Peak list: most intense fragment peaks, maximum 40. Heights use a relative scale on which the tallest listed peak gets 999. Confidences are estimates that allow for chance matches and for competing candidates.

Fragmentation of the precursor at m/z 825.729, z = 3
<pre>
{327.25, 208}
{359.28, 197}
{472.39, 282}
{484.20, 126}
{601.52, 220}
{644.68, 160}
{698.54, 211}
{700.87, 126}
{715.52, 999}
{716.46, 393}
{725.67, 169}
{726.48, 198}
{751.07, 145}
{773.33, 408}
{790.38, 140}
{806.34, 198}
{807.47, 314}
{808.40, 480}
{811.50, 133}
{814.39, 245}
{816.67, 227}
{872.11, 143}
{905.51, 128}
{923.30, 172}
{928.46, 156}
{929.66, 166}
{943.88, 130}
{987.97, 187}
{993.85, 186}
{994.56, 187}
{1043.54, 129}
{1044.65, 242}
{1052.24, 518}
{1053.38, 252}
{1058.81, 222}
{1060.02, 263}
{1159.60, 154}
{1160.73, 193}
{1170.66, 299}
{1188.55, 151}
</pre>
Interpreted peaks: 359.28 -> y3; 472.39 -> y4; 601.52 -> y5; 715.52 -> y6; 1044.65 -> y9; 1159.60 -> y10; 644.68 -> y11²⁺; 700.87 -> y12²⁺; 923.30 -> y15²⁺; 987.97 -> y16²⁺; 1052.24 -> y17²⁺; 1188.55 -> b10; 811.50 -> y7-NH3; 484.20 -> b5-H2O; 928.46 -> b8-H2O; 751.07 -> b13-H2O²⁺; 872.11 -> b15-H2O²⁺
Leading candidate: ESGVEEE[+57.0215]EELKDSEINEILAR
Posterior probability: 25%
Lower-ranked matches: ESGVEEEE[+57.0215]ELKDSEINEILAR (confidence 25%); ESGVEEEEE[+57.0215]LKDSEINEILAR (confidence 15%); ESGVEE[+57.0215]EEELKDSEINEILAR (confidence 10%); something unlisted (confidence 25%)
The fragments leave the site open.
Measured neutral mass: 2474.165 Da

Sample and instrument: The biological material was derived from Saccharomyces cerevisiae. Experimental condition: material: Snf2-GFP affinity purification; extract: GFP nanobody pull-down, in-gel trypsin digest. Digestion enzyme: trypsin. MS used: Orbitrap Fusion. Fragments were measured at unit resolution, so match them within 0.5 m/z.